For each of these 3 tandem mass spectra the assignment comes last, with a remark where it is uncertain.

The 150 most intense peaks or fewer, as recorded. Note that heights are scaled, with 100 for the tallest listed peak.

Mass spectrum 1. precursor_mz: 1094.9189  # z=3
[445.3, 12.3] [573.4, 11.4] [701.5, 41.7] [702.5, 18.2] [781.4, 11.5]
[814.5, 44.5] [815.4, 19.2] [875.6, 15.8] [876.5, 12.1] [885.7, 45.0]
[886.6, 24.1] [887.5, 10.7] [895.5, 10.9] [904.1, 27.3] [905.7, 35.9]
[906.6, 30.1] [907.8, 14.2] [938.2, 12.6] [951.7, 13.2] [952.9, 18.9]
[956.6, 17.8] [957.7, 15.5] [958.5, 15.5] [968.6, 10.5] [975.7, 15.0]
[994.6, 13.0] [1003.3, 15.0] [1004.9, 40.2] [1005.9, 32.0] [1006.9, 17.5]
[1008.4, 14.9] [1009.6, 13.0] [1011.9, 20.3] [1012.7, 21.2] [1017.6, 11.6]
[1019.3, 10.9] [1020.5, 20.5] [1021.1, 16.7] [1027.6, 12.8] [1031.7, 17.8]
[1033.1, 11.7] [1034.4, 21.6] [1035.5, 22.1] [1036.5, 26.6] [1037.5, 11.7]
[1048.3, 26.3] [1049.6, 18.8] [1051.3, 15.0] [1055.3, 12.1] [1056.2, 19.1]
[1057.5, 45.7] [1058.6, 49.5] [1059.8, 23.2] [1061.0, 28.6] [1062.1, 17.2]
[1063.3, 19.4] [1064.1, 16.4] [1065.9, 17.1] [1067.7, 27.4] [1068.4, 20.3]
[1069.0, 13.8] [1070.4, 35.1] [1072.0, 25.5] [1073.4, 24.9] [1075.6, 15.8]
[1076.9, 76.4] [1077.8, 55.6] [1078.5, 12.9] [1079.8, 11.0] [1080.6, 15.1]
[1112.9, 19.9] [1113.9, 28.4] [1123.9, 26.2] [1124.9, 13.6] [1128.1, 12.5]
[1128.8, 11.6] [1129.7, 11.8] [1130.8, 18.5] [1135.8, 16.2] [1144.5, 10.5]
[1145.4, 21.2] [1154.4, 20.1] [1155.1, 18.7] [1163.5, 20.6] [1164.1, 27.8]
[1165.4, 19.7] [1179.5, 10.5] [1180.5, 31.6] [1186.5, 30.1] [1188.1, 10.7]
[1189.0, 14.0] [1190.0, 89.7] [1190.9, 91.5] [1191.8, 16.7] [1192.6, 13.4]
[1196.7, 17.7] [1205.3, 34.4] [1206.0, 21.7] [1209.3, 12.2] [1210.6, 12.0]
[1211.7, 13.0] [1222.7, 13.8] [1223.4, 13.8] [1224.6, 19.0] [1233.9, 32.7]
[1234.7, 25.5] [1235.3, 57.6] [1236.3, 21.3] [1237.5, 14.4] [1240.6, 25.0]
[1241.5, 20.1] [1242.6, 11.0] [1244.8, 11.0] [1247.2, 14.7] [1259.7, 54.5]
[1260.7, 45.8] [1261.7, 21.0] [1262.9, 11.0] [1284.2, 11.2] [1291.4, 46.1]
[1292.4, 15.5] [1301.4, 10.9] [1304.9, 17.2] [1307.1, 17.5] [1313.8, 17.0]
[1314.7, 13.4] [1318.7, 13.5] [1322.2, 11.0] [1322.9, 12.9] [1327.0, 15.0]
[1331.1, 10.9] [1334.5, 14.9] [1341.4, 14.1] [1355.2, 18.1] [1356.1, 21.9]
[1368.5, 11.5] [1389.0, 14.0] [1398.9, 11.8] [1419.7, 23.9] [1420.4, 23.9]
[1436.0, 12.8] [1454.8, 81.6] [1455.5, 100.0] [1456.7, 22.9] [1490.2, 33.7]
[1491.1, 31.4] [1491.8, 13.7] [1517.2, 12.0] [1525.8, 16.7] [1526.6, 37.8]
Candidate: LLLAPNPADPQEPPC(cam)LLEALATAALQQAAAGR at M+2 (prob. 75%); else LLLAPN(deam)PADPQEPPC(cam)LLEALATAALQQAAAGR at M+1 (prob. 10%); else LLLAPNPADPQ(deam)EPPC(cam)LLEALATAALQQAAAGR at M+1 (prob. 5%)
The extra dalton could be deamidation or an isotope peak.
Peak labels for the first candidate: 445.3 (y(5)), 573.4 (y(6)), 701.5 (y(7)), 814.5 (y(8)), 885.7 (y(9)), 956.6 (y(10)), 1057.5 (y(11)), 1128.8 (y(12)), 1436.0 (y(28)++), 905.7 (b(9)), 1130.8 (b(11)), 1259.7 (b(12)), 1163.5 (b(22)++), 1454.8 (b(28)++), 1490.2 (b(29)++), 1190.0 (b(23)-H2O++), 1011.9 (y(20)++ or b(19)-H2O++), 702.5 (y(7) iso1), 815.4 (y(8) iso1), 886.6 (y(9) iso1), 1260.7 (b(12) iso1)

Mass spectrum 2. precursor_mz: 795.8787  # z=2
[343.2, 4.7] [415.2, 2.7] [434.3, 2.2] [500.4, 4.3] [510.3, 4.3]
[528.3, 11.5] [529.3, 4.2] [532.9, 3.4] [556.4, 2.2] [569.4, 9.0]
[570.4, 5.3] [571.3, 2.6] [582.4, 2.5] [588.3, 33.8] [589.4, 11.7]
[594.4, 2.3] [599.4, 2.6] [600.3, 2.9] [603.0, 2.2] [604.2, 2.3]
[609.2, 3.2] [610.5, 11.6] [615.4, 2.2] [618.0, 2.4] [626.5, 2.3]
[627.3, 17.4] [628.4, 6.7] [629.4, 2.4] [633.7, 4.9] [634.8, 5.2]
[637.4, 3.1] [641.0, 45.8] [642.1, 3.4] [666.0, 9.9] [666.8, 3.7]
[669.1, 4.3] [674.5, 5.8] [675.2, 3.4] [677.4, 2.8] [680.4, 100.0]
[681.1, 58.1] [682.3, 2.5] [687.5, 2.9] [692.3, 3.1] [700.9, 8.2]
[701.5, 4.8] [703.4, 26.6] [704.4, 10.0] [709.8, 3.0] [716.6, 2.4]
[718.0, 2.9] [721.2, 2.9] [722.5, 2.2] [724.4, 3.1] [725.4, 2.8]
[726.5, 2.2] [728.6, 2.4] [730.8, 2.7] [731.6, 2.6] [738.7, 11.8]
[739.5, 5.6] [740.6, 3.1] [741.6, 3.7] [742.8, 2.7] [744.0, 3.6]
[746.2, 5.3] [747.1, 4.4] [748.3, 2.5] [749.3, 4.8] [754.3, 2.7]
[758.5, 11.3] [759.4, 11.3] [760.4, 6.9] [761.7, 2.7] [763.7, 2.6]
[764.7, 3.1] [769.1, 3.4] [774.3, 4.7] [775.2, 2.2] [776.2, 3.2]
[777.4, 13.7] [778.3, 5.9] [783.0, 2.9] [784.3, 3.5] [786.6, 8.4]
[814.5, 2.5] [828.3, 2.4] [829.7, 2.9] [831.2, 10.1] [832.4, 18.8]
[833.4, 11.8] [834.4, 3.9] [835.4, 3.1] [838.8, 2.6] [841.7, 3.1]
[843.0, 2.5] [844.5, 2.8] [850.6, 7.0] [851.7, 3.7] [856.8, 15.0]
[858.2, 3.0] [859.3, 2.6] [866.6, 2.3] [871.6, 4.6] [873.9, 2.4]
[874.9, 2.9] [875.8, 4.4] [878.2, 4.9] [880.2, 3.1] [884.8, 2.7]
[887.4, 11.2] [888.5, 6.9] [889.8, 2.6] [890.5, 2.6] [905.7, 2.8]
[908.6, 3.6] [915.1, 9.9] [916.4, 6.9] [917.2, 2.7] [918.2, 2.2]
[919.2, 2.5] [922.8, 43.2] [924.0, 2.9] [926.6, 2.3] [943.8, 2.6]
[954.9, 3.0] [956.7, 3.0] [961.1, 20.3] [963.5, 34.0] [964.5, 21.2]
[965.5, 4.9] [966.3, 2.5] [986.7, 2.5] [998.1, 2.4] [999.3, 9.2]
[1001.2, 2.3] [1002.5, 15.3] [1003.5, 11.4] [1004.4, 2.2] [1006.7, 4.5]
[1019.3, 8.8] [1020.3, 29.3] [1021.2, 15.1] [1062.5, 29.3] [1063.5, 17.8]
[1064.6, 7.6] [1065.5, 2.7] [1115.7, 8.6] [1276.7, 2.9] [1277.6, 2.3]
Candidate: LAEDVVMEDPGSTAR at M+1 (prob. 99%)
Backbone bonds with an ion: 6 of 14
Peak labels: 434.3 (y(4)), 588.3 (y(6)), 703.4 (y(7)), 832.4 (y(8)), 963.5 (y(9)), 1062.5 (y(10)), 528.3 (b(5)), 627.3 (b(6)), 758.5 (b(7)), 887.4 (b(8)), 1002.5 (b(9)), 510.3 (b(5)-H2O), 786.6 (precursor-H2O++), 529.3 (b(5) iso1), 589.4 (y(6) iso1), 628.4 (b(6) iso1), 704.4 (y(7) iso1), 833.4 (y(8) iso1), 888.5 (b(8) iso1), 964.5 (y(9) iso1), 1003.5 (b(9) iso1), 1063.5 (y(10) iso1)

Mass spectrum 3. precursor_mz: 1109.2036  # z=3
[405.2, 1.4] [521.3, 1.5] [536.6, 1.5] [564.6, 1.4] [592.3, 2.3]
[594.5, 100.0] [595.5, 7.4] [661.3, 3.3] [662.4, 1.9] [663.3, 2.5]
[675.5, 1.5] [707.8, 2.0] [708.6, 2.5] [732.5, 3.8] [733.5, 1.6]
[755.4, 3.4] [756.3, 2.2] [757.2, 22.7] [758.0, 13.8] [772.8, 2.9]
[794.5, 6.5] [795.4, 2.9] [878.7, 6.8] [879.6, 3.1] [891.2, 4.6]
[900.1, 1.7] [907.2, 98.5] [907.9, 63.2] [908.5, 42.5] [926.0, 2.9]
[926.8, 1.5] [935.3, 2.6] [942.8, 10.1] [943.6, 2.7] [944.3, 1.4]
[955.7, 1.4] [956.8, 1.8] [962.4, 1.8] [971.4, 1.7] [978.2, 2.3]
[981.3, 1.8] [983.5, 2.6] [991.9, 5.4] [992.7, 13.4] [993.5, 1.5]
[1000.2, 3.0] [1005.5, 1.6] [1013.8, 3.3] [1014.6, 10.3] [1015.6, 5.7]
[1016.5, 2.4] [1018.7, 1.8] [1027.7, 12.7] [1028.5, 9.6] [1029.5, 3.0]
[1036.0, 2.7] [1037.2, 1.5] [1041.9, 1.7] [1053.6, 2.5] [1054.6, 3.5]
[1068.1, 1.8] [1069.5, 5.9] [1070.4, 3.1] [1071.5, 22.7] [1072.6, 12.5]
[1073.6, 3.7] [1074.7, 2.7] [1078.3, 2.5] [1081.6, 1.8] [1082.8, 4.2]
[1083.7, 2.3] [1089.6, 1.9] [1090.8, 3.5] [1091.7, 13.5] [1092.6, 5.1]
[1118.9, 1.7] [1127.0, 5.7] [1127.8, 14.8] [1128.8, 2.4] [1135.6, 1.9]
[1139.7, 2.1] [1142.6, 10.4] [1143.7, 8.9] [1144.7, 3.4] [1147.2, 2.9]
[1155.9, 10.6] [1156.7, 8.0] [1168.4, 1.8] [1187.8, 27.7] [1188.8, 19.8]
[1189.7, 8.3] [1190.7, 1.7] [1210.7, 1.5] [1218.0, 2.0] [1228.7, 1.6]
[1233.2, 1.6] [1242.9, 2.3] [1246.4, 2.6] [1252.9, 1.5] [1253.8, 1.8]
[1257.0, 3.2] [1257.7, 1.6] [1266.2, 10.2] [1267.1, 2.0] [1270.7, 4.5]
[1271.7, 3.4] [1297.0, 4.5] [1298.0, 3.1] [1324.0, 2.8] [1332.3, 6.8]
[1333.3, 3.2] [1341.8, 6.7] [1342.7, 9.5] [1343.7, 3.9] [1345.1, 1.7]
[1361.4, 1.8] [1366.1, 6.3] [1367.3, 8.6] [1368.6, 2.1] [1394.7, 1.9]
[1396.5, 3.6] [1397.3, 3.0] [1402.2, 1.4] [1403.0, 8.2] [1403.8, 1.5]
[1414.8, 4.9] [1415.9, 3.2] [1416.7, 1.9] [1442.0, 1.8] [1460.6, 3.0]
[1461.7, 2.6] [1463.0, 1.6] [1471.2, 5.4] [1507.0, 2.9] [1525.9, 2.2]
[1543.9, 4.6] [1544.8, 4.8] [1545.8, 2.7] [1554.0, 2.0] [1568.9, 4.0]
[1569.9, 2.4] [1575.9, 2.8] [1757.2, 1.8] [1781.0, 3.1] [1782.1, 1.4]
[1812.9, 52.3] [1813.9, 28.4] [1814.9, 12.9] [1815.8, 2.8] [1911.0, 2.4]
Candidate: LAQAHAAMPVHTADEPDQVAQAGPGQAGAQETR at M+2 (prob. 40%); else LAQAHAAMPVHTADEPDQ(deam)VAQAGPGQAGAQETR at M+1 (prob. 30%); else LAQAHAAMPVHTADEPDQVAQAGPGQ(deam)AGAQETR at M+1 (prob. 15%); else LAQAHAAMPVHTADEPDQVAQ(deam)AGPGQAGAQETR at M+1 (prob. 10%)
The extra dalton could be deamidation or an isotope peak.
Peak labels for the first candidate: 661.3 (y(6)), 732.5 (y(7)), 1014.6 (y(10)), 1071.5 (y(11)), 1142.6 (y(12)), 1270.7 (y(13)), 1341.8 (y(14)), 1568.9 (y(16)), 1781.0 (y(18)), 592.3 (b(6)), 663.3 (b(7)), 794.5 (b(8)), 1127.8 (b(11)), 1414.8 (b(14)), 1543.9 (b(15)), 878.7 (b(17)++), 942.8 (b(18)++), 1027.7 (b(20)++), 1091.7 (b(21)++), 1155.9 (b(23)++), 1332.3 (b(27)++), 907.9 (b(28)+++), 1053.6 (y(11)-H2O), 1525.9 (b(15)-H2O), 733.5 (y(7) iso1), 795.4 (b(8) iso1), 1015.6 (y(10) iso1), 1072.6 (y(11) iso1), 1128.8 (b(11) iso1), 1143.7 (y(12) iso1), 1271.7 (y(13) iso1), 1415.9 (b(14) iso1), 1544.8 (b(15) iso1), 1569.9 (y(16) iso1), 1782.1 (y(18) iso1)

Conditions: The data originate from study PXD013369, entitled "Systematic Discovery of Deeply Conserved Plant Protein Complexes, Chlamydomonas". Sample source (organism): Chlamydomonas reinhardtii. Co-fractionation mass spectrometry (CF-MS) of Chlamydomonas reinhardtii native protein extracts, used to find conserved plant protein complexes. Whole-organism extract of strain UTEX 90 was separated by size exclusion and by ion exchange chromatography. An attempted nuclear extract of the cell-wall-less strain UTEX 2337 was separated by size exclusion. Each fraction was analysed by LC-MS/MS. Recorded for this sample: run type: fraction series; strain: UTEX 2337 (cell wall-less); material: whole cells; extract: nuclear extract (CelLytic PN kit); method: size exclusion fractionation (BioSep-SEC-s4000), Orbitrap Fusion; fraction: 27. Proteolytic enzyme: trypsin. Fragment masses are of low resolution, good to about 0.5 m/z.